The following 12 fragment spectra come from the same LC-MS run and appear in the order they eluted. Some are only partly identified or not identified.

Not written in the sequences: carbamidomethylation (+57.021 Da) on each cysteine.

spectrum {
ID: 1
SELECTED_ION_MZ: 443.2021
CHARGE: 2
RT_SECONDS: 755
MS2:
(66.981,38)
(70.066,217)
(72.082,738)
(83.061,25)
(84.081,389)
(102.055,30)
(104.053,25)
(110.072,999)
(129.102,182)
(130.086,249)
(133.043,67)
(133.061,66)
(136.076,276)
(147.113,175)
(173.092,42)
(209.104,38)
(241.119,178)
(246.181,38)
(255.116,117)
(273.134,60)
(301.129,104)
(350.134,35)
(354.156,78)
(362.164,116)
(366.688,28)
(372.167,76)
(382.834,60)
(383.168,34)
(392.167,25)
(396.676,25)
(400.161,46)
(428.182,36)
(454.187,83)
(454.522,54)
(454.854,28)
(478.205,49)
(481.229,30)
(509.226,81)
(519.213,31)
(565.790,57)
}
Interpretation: none found

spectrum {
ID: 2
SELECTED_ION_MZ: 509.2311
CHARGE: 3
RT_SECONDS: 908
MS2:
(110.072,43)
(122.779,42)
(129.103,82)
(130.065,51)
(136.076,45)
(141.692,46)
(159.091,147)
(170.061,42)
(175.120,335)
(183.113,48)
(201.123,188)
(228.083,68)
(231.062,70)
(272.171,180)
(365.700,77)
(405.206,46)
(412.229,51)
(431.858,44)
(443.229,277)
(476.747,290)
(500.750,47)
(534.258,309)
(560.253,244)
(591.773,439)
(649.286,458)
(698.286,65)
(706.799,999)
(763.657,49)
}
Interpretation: IDDDDEVYRTER
Confidence in the match: almost certain
Alternative assignments: none in contention
Explained peaks: 136.076 immonium Y, 175.120 y1, 201.123 a2, 231.062 int(DD), 405.206 y3, 412.229 y6²⁺, 476.747 y7²⁺, 534.258 y8²⁺, 591.773 y9²⁺, 649.286 y10²⁺, 698.286 y11-NH3²⁺, 706.799 y11²⁺

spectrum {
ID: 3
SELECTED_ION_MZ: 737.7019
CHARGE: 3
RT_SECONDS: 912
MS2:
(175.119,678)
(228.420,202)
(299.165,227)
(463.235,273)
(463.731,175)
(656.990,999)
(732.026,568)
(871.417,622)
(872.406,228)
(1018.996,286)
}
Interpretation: LEARPTATMSVEAQERHER
Confidence in the match: about even
Alternative assignments: none in contention
Explained peaks: 175.119 y1, 299.165 y4²⁺, 463.235 y7²⁺, 656.990 y17³⁺, 732.026 prec-NH3³⁺, 871.417 y15²⁺, 1018.996 b18²⁺

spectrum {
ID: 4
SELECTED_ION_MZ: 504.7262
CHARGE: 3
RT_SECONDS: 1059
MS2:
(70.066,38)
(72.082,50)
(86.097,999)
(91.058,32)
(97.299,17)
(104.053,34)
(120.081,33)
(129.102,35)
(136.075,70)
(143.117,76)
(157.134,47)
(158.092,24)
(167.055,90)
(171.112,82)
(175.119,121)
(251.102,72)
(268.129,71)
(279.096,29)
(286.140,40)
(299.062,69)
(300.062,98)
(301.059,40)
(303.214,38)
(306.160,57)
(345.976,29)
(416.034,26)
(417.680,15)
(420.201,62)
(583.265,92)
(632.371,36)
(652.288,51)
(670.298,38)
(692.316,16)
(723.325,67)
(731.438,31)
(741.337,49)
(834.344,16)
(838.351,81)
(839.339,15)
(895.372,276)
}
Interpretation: none found

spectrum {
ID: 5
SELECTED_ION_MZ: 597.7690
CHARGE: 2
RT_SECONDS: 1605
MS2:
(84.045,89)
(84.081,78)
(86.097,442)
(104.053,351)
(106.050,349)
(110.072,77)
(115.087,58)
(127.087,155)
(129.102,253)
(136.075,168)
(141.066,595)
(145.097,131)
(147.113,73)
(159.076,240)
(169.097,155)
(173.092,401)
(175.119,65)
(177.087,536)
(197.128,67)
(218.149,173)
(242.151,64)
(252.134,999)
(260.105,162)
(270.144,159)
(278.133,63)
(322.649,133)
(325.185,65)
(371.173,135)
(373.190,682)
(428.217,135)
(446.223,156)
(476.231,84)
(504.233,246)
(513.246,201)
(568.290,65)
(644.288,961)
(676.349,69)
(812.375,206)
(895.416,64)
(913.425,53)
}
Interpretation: no confident match

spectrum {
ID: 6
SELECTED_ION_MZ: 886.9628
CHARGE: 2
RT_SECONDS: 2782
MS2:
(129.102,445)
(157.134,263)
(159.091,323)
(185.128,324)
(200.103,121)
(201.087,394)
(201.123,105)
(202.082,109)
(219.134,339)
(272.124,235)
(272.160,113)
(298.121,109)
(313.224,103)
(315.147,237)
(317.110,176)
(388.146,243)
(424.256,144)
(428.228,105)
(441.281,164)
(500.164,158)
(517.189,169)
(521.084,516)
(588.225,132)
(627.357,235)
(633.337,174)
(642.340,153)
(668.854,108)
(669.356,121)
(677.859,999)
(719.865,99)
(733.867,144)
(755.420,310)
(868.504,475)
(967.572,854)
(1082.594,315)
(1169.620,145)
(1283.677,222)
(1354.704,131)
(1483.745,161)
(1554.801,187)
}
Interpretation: unknown

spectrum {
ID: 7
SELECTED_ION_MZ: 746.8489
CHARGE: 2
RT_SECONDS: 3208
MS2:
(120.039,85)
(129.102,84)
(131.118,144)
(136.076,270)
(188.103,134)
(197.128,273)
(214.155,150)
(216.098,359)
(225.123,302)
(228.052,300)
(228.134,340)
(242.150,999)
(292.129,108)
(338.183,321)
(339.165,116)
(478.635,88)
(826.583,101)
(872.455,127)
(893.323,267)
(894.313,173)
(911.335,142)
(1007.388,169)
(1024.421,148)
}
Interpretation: no peptide assigned

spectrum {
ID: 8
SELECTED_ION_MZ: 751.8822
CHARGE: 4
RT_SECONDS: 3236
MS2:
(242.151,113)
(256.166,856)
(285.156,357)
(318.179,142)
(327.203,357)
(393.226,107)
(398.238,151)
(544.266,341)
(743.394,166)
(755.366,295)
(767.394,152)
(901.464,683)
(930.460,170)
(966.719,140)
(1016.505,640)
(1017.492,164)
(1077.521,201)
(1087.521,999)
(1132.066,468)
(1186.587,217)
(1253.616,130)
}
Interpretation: AALAAVMNPPKSEDLYFVADGTGGHVFAR
Confidence in the match: highly likely
Alternative assignments: none in contention
Explained peaks: 242.151 int(AAV), 256.166 b3, 318.179 int(FVA), 327.203 b4, 393.226 y3, 398.238 b5, 544.266 y11²⁺, 743.394 y7, 901.464 y9, 1016.505 y10, 1087.521 y11, 1132.066 y21²⁺, 1186.587 y12

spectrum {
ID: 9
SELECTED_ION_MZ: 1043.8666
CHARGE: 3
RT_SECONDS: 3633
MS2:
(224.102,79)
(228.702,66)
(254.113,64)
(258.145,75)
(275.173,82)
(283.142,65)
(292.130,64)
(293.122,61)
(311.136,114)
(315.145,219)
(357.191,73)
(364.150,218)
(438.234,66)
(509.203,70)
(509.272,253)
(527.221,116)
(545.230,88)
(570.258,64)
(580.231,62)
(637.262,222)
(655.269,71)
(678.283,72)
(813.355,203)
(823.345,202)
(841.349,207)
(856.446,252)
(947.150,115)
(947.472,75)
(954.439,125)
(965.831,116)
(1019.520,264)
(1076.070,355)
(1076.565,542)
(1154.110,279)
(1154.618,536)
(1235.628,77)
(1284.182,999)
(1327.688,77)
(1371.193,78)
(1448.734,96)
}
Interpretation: no confident match

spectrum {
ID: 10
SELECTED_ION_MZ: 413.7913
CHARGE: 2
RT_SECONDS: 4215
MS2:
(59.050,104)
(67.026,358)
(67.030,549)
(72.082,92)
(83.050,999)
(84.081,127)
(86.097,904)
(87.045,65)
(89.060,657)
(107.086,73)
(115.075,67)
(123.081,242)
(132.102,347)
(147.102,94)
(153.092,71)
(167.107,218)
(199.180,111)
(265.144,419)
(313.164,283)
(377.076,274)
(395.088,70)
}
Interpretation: unassigned

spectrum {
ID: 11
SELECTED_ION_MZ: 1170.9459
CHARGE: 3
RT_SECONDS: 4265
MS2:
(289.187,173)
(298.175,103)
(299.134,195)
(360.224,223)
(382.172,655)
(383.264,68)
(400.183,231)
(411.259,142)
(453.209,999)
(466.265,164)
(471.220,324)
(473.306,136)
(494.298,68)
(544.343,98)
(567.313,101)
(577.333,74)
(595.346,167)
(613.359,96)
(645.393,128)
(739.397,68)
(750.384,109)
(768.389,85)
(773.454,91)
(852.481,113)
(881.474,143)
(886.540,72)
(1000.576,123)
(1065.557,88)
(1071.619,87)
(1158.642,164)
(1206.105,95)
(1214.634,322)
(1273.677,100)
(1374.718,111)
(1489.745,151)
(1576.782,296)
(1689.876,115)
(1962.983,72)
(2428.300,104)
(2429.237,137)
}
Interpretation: no peptide assigned

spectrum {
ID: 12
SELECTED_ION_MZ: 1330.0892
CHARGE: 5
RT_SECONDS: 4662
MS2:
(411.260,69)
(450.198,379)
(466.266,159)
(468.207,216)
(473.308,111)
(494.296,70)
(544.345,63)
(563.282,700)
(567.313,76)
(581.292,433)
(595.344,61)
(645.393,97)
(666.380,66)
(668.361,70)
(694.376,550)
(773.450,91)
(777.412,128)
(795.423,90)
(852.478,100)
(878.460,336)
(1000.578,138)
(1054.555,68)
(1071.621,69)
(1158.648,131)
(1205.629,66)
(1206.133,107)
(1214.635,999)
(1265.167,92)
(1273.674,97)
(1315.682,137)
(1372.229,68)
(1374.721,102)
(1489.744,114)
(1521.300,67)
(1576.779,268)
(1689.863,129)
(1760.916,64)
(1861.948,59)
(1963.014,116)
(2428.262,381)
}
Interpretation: unassigned

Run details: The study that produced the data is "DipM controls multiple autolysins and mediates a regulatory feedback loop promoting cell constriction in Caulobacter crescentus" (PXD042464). The sample under study is from Caulobacter vibrioides. Sample details: strain: NA1000 derivative; material: cells; extract: anti-FLAG co-immunoprecipitation after formaldehyde crosslinking. Proteolysis was carried out with trypsin. Run on Q Exactive Plus, fragmented with HCD.